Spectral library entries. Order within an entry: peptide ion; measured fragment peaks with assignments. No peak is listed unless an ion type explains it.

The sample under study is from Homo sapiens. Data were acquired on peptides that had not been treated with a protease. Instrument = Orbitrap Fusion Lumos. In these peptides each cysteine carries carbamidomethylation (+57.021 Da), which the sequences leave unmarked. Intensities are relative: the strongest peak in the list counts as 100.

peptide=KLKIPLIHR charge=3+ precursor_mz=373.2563
* {110.0709, 5.2%} (imm. H)
* {175.1187, 22.5%} (y1)
* {183.1489, 7.1%} (int(IP-CO))
* {211.1433, 4.7%} (int(IP))
* {213.1342, 3.0%} (y3^2)
* {214.1909, 3.7%} (a2)
* {224.1753, 2.9%} (b2-H2O)
* {225.1590, 3.0%} (b2-NH3)
* {242.1857, 12.9%} (b2)
* {251.1492, 2.9%} (int(IH))
* {294.1667, 2.6%} (y2-H2O)
* {295.1502, 8.2%} (y2-NH3)
* {312.1768, 37.7%} (y2)
* {353.2547, 2.1%} (b3-NH3)
* {355.2690, 7.4%} (int(LKI))
* {370.2801, 2.9%} (b3)
* {408.2341, 3.8%} (y3-NH3)
* {425.2609, 65.2%} (y3)
* {455.3674, 8.1%} (a4)
* {465.3533, 6.5%} (b4-H2O)
* {466.3385, 8.0%} (b4-NH3)
* {483.3660, 5.2%} (b4)
* {538.3441, 32.2%} (y4)
* {552.4207, 11.9%} (a5)
* {563.3895, 15.7%} (b5-NH3)
* {580.4155, 8.2%} (b5)
* {618.3698, 4.5%} (y5-NH3)
* {635.3973, 100.0%} (y5)
* {748.4821, 12.8%} (y6)
Certainty: 99%

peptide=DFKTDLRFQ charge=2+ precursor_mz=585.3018
* {120.0805, 2.3%} (imm. F)
* {147.0753, 1.4%} (y1)
* {235.1072, 15.8%} (a2)
* {263.1025, 2.1%} (b2)
* {276.1697, 5.5%} (int(FK))
* {294.1445, 2.1%} (y2)
* {445.2448, 3.3%} (y7-H2O^2)
* {450.2446, 2.3%} (y3)
* {492.2433, 2.9%} (b4)
* {563.3282, 20.7%} (y4)
* {576.7906, 2.2%} (p-NH3^2)
* {607.2697, 4.3%} (b5)
* {678.3571, 20.2%} (y5)
* {761.3919, 2.5%} (y6-H2O)
* {779.4034, 67.4%} (y6)
* {890.4705, 8.2%} (y7-NH3)
* {907.4975, 59.7%} (y7)
* {1036.5558, 9.9%} (y8-H2O)
* {1054.5649, 31.3%} (y8)
* {1169.5930, 100.0%} (p)
Certainty: 99%

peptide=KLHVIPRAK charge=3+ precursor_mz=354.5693
* {110.0713, 21.4%} (imm. H)
* {129.1021, 32.5%} (y1-H2O)
* {147.1124, 3.3%} (y1)
* {209.1394, 10.2%} (int(HV-CO))
* {223.1550, 4.4%} (int(LH-CO))
* {236.1559, 3.0%} (y4^2)
* {237.1342, 13.8%} (int(HV))
* {251.1497, 12.1%} (int(LH))
* {254.1605, 8.4%} (int(PR))
* {350.2176, 8.7%} (int(LHV))
* {361.2332, 5.9%} (b3-H2O)
* {362.2177, 19.0%} (b3-NH3)
* {379.2441, 18.1%} (b3)
* {450.3167, 3.4%} (a4)
* {453.2918, 2.6%} (y4-H2O)
* {454.2759, 21.5%} (y4-NH3)
* {461.2842, 8.7%} (b4-NH3)
* {467.3019, 2.7%} (y8^2)
* {471.3026, 100.0%} (y4)
* {478.3128, 14.0%} (b4)
* {567.3598, 2.9%} (y5-NH3)
* {584.3871, 28.0%} (y5)
* {683.4555, 30.9%} (y6)
* {820.5127, 30.3%} (y7)
Certainty: 99%

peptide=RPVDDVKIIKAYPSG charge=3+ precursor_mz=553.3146
* {136.0757, 4.4%} (imm. Y)
* {185.0912, 2.6%} (int(PS))
* {228.1696, 2.5%} (int(VK))
* {260.1235, 14.6%} (y3)
* {405.7266, 1.4%} (b7^2)
* {423.1867, 2.3%} (y4)
* {468.2559, 3.3%} (b4)
* {476.2895, 1.6%} (int(IKAY))
* {480.2798, 1.5%} (y9-NH3^2)
* {518.8108, 1.6%} (b9^2)
* {583.2825, 43.8%} (b5)
* {622.3171, 3.2%} (y6)
* {682.3510, 19.0%} (b6)
* {735.4039, 11.5%} (y7)
* {810.4432, 5.9%} (b7)
* {848.4860, 16.0%} (y8)
* {905.5128, 1.8%} (b8-H2O)
* {923.5266, 7.4%} (b8)
* {976.5844, 9.7%} (y9)
* {1036.6086, 1.4%} (b9)
* {1075.6498, 18.4%} (y10)
* {1217.7340, 3.4%} (b11-H2O)
* {1235.7473, 8.4%} (b11)
* {1370.8042, 3.8%} (a12)
* {1398.8074, 32.3%} (b12)
* {1467.8633, 10.7%} (a13)
* {1495.8615, 3.8%} (b13)
* {1582.8904, 6.6%} (b14)
* {1657.9222, 100.0%} (p)
Certainty: 99%